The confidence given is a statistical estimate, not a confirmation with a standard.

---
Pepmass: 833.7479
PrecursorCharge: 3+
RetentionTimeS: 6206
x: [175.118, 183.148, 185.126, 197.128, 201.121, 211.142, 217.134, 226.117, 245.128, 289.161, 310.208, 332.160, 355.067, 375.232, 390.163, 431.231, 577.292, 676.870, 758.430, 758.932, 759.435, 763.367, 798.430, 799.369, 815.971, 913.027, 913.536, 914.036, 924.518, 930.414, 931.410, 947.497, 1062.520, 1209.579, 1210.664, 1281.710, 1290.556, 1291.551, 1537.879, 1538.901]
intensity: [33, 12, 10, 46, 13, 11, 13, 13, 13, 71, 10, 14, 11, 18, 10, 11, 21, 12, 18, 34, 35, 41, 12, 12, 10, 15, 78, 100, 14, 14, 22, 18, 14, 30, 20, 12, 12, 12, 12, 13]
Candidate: IAM[+15.9949]YLQQVNNVFDLAWSDTVR 90%
Mods: oxidation on M3
Theoretical neutral mass: 2498.2264 Da
Cleavages seen: 9 of 20
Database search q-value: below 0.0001
Protein match: Glycine--tRNA ligase alpha subunit (glyQ, A0A0K2GF60)
Location: 164-184
Neutral mass: 2498.222 Da
Residues the ladder does not order: I1-A2, Y4-V11, L14-A15, S17-D18, T19-V20
What each peak is: y(1) = 175.118, b(2) = 185.126, b(3) = 332.160, y(3) = 375.232, y(5) = 577.292, y(6) = 763.367, y(8) = 947.497, y(9) = 1062.520, y(10) = 1209.579

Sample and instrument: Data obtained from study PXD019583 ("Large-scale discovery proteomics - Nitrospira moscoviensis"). Organism of origin: Nitrospira moscoviensis. Conditions of this sample: run type: fraction series; strain: M-1; genome: NZ_CP011801.1; material: cells; medium: NOB mineral salts medium with nitrite; setting: membrane bioreactor, steady state; extract: soluble protein fraction, high pH reversed-phase fractionated; fraction: high pH fraction 8. Enzyme used for proteolysis: trypsin. Acquired on Q Exactive.